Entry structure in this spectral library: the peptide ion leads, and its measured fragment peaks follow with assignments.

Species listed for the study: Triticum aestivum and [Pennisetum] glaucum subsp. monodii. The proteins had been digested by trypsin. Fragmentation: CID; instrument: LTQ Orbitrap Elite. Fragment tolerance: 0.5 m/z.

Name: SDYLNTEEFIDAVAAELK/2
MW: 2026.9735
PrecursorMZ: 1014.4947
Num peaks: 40
366.25 29 b3
531.39 41 y5
532.32 21
630.40 34 y6
701.51 27 y7
766.86 34
805.58 27 b7-H2O
806.69 22
816.57 78 y8
817.71 42 y8+i
818.79 18
823.66 34
849.61 19
929.62 63 y9
930.61 31 y9+i
934.56 19 b8-H2O
935.44 23 b8-NH3
936.52 18
972.90 18
1076.77 78 y10
1077.72 90
1082.71 18
1099.58 22 b9
1194.81 26
1195.78 27
1205.77 100 y11
1206.89 72 y11+i
1212.60 35 b10
1334.81 50 y12
1335.75 19 y12+i
1336.88 19
1435.81 43 y13
1437.03 34
1480.81 30 b13-NH3
1481.85 18 b13-NH3+i
1498.73 20
1532.73 27
1549.88 64 y14
1550.79 42 y14+i
1551.86 22
Assignment confidence: 0.99